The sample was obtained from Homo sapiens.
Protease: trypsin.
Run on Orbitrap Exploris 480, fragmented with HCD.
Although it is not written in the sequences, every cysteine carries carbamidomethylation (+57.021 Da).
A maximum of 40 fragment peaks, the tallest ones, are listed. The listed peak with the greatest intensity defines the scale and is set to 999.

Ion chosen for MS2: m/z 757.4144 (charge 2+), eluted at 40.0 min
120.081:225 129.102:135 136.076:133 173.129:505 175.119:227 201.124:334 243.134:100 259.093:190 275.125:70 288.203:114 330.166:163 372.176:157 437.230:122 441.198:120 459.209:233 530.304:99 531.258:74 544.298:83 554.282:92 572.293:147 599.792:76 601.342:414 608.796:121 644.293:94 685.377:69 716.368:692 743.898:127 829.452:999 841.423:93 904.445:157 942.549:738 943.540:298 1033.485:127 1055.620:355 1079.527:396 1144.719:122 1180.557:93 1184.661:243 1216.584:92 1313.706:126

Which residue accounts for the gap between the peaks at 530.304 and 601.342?
The spacing comes out at 71.038. That corresponds to alanine (A), residue mass 71.037.

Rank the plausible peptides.
SLEELLLDANQLR
Certainty: very high

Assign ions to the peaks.
175.119 y1; 288.203 y2; 530.304 y4; 601.342 y5; 716.368 y6; 829.452 y7; 1055.620 y9; 1184.661 y10; 1313.706 y11; 201.124 b2; 330.166 b3; 459.209 b4; 572.293 b5; 685.377 b6; 441.198 b4-18; 554.282 b5-18; 173.129 a2; 544.298 a5; 243.134 internal LE; 259.093 internal EE; 372.176 internal LEE